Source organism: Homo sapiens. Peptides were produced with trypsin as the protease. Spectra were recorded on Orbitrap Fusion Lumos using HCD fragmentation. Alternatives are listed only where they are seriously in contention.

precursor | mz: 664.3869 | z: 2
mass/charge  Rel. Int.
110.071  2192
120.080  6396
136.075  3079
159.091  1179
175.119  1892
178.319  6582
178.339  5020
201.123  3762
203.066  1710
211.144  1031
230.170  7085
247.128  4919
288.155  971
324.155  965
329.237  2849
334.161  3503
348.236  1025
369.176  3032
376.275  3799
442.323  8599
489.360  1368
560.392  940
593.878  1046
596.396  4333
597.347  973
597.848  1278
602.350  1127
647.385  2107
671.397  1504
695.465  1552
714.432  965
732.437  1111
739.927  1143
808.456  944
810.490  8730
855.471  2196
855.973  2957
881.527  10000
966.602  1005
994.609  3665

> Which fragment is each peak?
y2	247.128
y3	334.161
b1	329.237
b2	442.323
b4	596.396
b5	695.465
b6	810.490
b7	881.527
b8	994.609
LS internal	201.123
SN[+0.9840] internal	203.066
LP internal	211.144
PGVD internal	369.176
cleaved tag	230.170

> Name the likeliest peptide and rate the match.
[+229.1629]-VLPGVDALSN[+0.9840]I, 0.98

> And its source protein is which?
Phosphoglycerate kinase 1 (PGK1, P00558), residues 407 to 417.

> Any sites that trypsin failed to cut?
Count: 0.